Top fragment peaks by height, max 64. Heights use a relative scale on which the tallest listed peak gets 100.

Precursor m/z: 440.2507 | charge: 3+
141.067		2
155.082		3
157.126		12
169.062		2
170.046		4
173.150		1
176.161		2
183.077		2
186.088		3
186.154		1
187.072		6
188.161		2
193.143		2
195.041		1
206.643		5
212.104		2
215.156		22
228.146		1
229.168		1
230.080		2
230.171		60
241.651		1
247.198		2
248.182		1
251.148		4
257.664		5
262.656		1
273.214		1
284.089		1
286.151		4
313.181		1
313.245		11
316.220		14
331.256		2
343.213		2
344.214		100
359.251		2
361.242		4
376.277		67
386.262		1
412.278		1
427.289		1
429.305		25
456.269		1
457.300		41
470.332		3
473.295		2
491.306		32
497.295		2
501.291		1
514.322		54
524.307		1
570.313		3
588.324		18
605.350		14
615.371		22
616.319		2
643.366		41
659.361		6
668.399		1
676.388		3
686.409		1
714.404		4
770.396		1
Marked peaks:
y1 +K(+229.16): 376.28
y2 +D: 491.31
y3 +N: 605.35
y4 +A: 676.39
b1 +(+229.16)-N: 344.21
b2 +I: 457.30
b3 +G: 514.32
b4 +E: 643.37
b5 +A: 714.40
y1-NH3: 359.25
y2-H2O: 473.30
y3-NH3: 588.32
y4-NH3: 659.36
b3-NH3: 497.30
a1: 316.22
a2: 429.31
a4: 615.37
a5: 686.41
GE-H2O internal: 169.06
AN internal: 186.09
GE internal: 187.07
ND internal: 230.08
intact tag: 230.17
Sequence: (+229.16)-NIGEANDK(+229.16)
Probability: 99%
PTMs: a TMT 6/10/11-plex tag on the N-terminus and a TMT 6/10/11-plex tag on K8 | Elemental formula: C50[13C]8H97N13[15N]2O19 | Precursor error: +0.6 ppm | Explained intensity: 81% | Bond coverage: 7 of 7 | From protein: Apolipophorins (apolpp, Q9V496) | Precursor neutral mass: 1317.730 Da

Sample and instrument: Derived from Drosophila melanogaster. Sample conditions: run type: fraction series; strain: w1118; material: thorax (skeletal muscle), male; mixed conditions: age 1 week and 8 weeks; fraction: 8. The enzyme used for digestion was trypsin. Instrument: Orbitrap Fusion (fragmentation by HCD).